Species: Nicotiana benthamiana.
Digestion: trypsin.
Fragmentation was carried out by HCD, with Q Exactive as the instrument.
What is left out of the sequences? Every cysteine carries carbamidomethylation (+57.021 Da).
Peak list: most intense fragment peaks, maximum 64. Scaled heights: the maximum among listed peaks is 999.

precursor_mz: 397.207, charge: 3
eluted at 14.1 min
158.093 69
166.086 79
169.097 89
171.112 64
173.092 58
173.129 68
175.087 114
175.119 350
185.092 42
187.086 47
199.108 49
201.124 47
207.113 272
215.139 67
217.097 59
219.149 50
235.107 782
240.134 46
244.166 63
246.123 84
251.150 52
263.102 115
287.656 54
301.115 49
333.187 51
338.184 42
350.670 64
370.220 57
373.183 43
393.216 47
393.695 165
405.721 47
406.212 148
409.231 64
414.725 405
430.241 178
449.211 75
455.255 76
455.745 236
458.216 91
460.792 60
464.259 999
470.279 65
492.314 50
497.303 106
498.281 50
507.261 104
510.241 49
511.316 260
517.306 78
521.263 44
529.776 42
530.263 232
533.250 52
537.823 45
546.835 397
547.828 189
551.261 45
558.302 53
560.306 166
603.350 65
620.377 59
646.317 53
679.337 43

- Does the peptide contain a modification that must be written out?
  Negative.

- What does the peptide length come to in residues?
  10 residues long.

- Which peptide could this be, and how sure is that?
  DFVNRQPTGR - 99%

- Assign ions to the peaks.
  158.093 = y1-NH3, 171.112 = internal PT-CO, 175.119 = y1, 199.108 = internal PT, 207.113 = y4-NH3^2, 235.107 = a2, 263.102 = b2, 333.187 = y3, 370.220 = internal VNR, 405.721 = y7-H2O^2, 406.212 = y7-NH3^2, 414.725 = y7^2, 430.241 = y4, 455.255 = y8-H2O^2, 455.745 = y8-NH3^2, 464.259 = y8^2, 498.281 = internal VNRQ, 558.302 = y5

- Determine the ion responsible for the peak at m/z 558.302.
  m/z 558.302: y5, the last 5 residues (QPTGR), charge 1+.

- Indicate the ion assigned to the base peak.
  What appears at m/z 464.259 is y8^2, namely the last 8 residues (VNRQPTGR), charge 2+.

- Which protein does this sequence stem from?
  GDSL esterase/lipase APG (LOC104212426, A0A1U7V4T1, Nicotiana sylvestris), residues 62 to 71; the same sequence is also encoded elsewhere (other genes: 1).